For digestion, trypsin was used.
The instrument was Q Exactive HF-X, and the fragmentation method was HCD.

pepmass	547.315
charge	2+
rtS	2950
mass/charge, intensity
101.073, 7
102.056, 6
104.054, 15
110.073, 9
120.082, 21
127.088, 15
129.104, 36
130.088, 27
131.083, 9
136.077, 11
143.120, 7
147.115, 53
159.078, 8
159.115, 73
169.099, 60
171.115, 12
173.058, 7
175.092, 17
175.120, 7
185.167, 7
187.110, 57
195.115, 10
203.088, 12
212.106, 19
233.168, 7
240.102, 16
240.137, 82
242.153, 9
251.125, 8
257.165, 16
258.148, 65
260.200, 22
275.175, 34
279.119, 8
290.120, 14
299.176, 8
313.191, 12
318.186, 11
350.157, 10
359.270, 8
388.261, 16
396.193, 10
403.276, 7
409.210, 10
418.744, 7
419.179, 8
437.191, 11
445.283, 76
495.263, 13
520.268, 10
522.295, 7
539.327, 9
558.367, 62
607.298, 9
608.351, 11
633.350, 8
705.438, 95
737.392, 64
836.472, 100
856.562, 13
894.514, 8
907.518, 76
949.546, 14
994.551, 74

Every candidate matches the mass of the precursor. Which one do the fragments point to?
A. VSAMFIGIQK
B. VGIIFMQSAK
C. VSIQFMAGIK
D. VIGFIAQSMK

Candidate A. Looking at matched b and y ions, we get 11 for A, 2 for B, 6 for C and 2 for D.

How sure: confident
Peak assignments: Q immonium 101.07, M immonium 104.05, F immonium 120.08, y(1)-H2O 129.10, y(1)-NH3 130.09, internal SA-CO 131.08, internal IG-CO 143.12, y(1) 147.12, internal SA 159.08, a(2) 159.12, b(2)-H2O 169.10, internal IG 171.12, internal AM-CO 175.09, b(2) 187.11, internal AM 203.09, b(3)-H2O 240.14, internal IQ 242.15, internal MF-CO 251.13, y(2)-H2O 257.17, b(3) 258.15, y(2) 275.18, internal MF 279.12, internal SAM 290.12, internal GIQ 299.18, internal FIG 318.19, internal AMF 350.16, y(3) 388.26, y(7)^2 418.74, internal SAMF 437.19, y(4) 445.28, y(5) 558.37, y(6) 705.44, y(8) 907.52, y(9) 994.55